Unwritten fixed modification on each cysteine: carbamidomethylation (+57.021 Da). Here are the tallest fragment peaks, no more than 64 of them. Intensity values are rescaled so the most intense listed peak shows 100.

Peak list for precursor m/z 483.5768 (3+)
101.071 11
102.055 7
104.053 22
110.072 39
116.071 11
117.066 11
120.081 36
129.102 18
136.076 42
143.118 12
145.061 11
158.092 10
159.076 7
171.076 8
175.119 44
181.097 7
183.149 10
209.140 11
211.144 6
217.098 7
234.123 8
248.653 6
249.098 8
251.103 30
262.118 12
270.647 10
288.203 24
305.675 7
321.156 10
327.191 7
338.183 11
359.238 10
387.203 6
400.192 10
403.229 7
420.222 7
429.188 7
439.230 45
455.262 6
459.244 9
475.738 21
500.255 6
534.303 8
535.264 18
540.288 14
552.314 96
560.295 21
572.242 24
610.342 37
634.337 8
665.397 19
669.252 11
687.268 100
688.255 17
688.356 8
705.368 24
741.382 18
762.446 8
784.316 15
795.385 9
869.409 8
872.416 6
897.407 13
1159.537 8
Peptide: RQN(+0.98)GDDPLLTYR [85%]
Modifications: deamidation on N3
Monoisotopic mass: 1447.7056 Da
Share of listed intensity explained: 46%
Backbone bonds with an ion: 8 of 11
Protein: Prelamin-A/C (LMNA, P02545)
Protein positions: 471-482
Organism: Homo sapiens
Observed mass: 1447.709 Da
Residues whose order the peaks leave open: R1-N3, G4-D5
Assigned peaks:
| m/z | ion |
|---|---|
| 175.12 | y1 |
| 338.18 | y2 |
| 439.23 | y3 |
| 552.31 | y4 |
| 665.40 | y5 |
| 762.45 | y6 |
| 400.19 | b3 |
| 572.24 | b5 |
| 687.27 | b6 |
| 784.32 | b7 |
| 897.41 | b8 |
| 158.09 | y1-NH3 |
| 321.16 | y2-NH3 |
| 534.30 | y4-H2O |
| 669.25 | b6-H2O |
| 869.41 | a8 |
| 183.15 | internal PL-CO |
| 211.14 | internal PL |
| 101.07 | Imm-Q |
| 136.08 | Imm-Y |

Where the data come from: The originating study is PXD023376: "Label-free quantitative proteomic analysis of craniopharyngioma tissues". This one is from Homo sapiens. Frozen tumor tissue digested with trypsin; label-free nanoLC-MS/MS on Ultimate 3000 RSLC with EASY-Spray C18 50 cm column coupled to Q Exactive Plus, data-dependent top-15 HCD acquisition. The sample: material: tumor tissue; clinical group: papillary craniopharyngioma. Protein cleavage by trypsin. Fragmentation: HCD; instrument: Q Exactive Plus.